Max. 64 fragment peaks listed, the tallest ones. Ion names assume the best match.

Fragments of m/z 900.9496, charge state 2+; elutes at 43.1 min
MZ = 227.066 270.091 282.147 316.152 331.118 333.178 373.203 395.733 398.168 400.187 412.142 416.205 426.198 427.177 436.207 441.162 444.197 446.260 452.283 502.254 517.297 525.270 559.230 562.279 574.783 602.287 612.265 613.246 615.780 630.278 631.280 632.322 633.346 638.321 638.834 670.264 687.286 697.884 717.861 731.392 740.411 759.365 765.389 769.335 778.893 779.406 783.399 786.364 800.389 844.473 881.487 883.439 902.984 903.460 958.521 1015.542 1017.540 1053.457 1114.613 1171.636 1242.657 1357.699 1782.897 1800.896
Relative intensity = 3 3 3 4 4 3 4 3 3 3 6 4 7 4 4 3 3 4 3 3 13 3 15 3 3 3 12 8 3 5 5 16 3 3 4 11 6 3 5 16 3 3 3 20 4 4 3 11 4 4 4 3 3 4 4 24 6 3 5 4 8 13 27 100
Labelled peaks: {"b2-NH3+": 227.066, "DSL internal": 316.152, "b4-H2O+": 426.198, "b4-NH3+": 427.177, "y4+": 446.260, "y5+": 517.297, "b5+": 559.230, "b6-H2O+": 612.265, "b6-NH3+": 613.246, "b6+": 630.278, "y6+": 632.322, "b7-NH3+": 670.264, "b7+": 687.286, "y7+": 731.392, "b8-NH3+": 769.335, "y16++": 779.406, "b8+": 786.364, "y8+": 844.473, "y9+": 958.521, "y10+": 1015.542, "y11+": 1114.613, "y12+": 1171.636, "y13+": 1242.657, "y14+": 1357.699, "prec+": 1800.896}
Ranking: {"QDSLDAGVGNLVDADLAK": "99%"}
Formula: C75H125N21O30; Monoisotopic mass: 1799.8901 Da; Precursor mass error: -3.0 ppm; Precursor neutral mass: 1799.885 Da; Cleavage: one end was not made by the enzyme

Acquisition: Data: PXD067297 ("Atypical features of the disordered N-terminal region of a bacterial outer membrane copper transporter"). The material is from Caulobacter vibrioides NA1000. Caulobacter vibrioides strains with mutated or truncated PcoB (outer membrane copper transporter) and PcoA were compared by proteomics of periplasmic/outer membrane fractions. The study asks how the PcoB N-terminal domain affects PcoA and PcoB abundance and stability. The sample: strain: NA1000; medium: PYE. The digest was prepared with trypsin. Source instrument: timsTOF Pro.